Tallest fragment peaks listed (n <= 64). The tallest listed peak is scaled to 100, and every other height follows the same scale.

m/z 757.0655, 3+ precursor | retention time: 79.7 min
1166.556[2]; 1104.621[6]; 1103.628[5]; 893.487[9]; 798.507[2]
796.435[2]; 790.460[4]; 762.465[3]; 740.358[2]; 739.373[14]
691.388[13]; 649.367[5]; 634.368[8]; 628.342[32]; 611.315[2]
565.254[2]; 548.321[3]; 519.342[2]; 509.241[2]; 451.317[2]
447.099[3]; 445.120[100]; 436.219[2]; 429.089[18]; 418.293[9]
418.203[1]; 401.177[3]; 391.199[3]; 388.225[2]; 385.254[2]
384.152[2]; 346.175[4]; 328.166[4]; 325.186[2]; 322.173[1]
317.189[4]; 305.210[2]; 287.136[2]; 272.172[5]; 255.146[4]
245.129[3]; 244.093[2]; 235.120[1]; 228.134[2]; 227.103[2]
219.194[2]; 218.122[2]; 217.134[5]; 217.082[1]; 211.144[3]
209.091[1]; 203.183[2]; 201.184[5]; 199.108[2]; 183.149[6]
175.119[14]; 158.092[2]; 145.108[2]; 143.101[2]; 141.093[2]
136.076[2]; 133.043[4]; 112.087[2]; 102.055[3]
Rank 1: (itraq8)-LTDGVC(cam)SEPLPFTYLPR
Reliability: near certain
Runners-up: none close
Modifications: an iTRAQ 8-plex tag on the N-terminus and carbamidomethylation on C6
Elemental formula: C96[13C]7H161N24[15N]O30S
Precursor mass error: -0.9 ppm
Matched intensity: 34%
Ion assignments:
  102.055 E immonium
  112.087 R-NH3 immonium
  133.043 C(cam) immonium
  136.076 Y immonium
  158.092 y1-NH3
  175.119 y1
  255.146 y2-NH3
  272.172 y2
  305.210 whole tag
  325.186 y5 2+
  328.166 PFT-H2O internal
  346.175 PFT internal
  385.254 y3
  418.293 b1
  509.241 PFTY internal
  519.342 b2
  548.321 y4
  634.368 b3
  649.367 y5
  691.388 b4
  740.358 y12 2+
  762.465 a5
  790.460 b5
  796.435 y6
  893.487 y7
  1103.628 y9
  1104.621 y9 isotope
  1166.556 b8

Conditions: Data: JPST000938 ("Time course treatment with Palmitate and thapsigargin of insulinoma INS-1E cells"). The sample was sourced from Rattus rattus. Sample details: material: INS-1E insulinoma cells; strain: INS-1E. Enzyme: trypsin. Mass spectrometer LTQ Orbitrap Velos, fragmentation HCD.